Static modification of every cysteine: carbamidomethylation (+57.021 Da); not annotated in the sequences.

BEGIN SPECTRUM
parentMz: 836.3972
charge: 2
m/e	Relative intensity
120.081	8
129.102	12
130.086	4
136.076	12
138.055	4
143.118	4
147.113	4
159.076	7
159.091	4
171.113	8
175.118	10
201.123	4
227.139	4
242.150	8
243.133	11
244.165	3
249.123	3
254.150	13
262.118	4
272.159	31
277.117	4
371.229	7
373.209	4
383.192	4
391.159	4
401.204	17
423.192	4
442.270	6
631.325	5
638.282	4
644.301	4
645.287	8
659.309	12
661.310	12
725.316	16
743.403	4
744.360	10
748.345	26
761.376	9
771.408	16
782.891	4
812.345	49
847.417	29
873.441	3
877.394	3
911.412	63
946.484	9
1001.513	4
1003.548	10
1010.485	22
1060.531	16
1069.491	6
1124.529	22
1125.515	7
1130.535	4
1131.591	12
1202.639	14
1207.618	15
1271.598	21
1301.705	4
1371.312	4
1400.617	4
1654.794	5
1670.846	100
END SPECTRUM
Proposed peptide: TGLEFNVVSSNTM[Oxidation]EK 99%
Modifications: oxidation on M13
Molecular formula: C70H114N18O27S
Calculated monoisotopic mass: 1670.7822 Da
Error: -1.4 ppm
Cleavages seen: 11 of 14
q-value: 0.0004
Observed mass: 1670.780 Da
Peak identities: 147.113 = y1, 423.192 = y3, 638.282 = y5, 725.316 = y6, 812.345 = y7, 911.412 = y8, 1010.485 = y9, 1124.529 = y10, 1271.598 = y11, 159.076 = b2, 272.159 = b3, 401.204 = b4, 761.376 = b7, 129.102 = y1-H2O, 130.086 = y1-NH3, 748.345 = y7-CH4SO, 847.417 = y8-CH4SO, 946.484 = y9-CH4SO, 1060.531 = y10-CH4SO, 254.150 = b3-H2O, 383.192 = b4-H2O, 644.301 = b6-H2O, 645.287 = b6-NH3, 744.360 = b7-NH3, 1130.535 = b11-H2O, 244.165 = a3, 373.209 = a4, 143.118 = int(GL-CO), 171.113 = int(GL), 243.133 = int(LE), 249.123 = int(EF-CO), 262.118 = int(FN), 277.117 = int(EF), 391.159 = int(EFN), 120.081 = imm F

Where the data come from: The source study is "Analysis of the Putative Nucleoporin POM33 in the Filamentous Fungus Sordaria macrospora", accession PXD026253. The sample was sourced from Sordaria macrospora. Experimental condition: material: mycelium; medium: biomalt maize medium (BMM), liquid; time: 3 days growth; extract: anti-TagRFP-T pulldown, in-gel tryptic digest. The peptides come from proteins digested with trypsin. Instrument of acquisition: Q Exactive HF. Multiply charged fragments may be listed at their singly charged m/z, since the data were charge-deconvoluted.